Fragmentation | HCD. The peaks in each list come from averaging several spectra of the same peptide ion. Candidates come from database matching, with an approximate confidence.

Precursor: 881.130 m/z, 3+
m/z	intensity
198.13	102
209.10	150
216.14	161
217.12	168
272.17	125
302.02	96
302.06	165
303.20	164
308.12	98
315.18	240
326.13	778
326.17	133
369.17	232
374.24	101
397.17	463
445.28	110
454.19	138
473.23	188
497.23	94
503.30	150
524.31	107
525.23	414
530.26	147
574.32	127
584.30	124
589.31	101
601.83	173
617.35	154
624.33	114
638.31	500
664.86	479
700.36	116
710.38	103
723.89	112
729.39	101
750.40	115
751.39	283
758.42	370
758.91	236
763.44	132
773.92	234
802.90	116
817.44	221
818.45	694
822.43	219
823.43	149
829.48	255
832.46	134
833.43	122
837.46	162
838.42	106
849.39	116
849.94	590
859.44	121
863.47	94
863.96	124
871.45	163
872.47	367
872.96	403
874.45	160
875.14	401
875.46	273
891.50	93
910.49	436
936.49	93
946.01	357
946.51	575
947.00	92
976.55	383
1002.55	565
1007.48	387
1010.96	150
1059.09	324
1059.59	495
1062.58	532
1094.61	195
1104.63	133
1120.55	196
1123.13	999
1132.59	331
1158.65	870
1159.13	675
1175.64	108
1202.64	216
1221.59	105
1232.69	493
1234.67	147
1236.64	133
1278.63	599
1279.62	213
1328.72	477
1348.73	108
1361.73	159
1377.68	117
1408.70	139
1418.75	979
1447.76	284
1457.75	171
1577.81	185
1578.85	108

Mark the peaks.
303.20 y3+ +GVK; 374.24 y4+ +A; 445.28 y5+ +A; 574.32 y6+ +E; 829.48 y9+ +AAL; 976.55 y10+ +F; 1104.63 y11+ +K; 617.35 y12++ +E; 1348.73 y13+ +D; 710.38 y14++ +A; 1577.81 y16+ +GT; 910.49 y19++ +GGK; 946.01 y20++ +A; 1002.55 y21++ +I; 1059.09 y22++ +I; 1094.61 y23++ +A; 1123.13 y24++ +G; 1158.65 y25++ +A; 818.45 y26+++ +H; 837.46 y27+++ +G; 326.13 b3+ +MGH; 397.17 b4+ +A; 454.19 b5+ +G; 525.23 b6+ +A; 638.31 b7+ +I; 751.39 b8+ +I; 822.43 b9+ +A; 936.49 b11+ +GG; 1408.70 b16+; 833.43 b18++ +EK; 872.96 y18-H2O++; 308.12 b3-H2O+; 369.17 a4+; 497.23 a6+; 875.14 p-H2O+++; 875.46 p-NH3+++; 823.43 b9+ 13C; 946.51 y20++ 13C; 947.00 y20++ 13C2; 1059.59 y22++ 13C; 1159.13 y25++ 13C

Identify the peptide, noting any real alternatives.
MGHAGAIIAGGKGTADEKFAALEAAGVK
Match confidence: very strong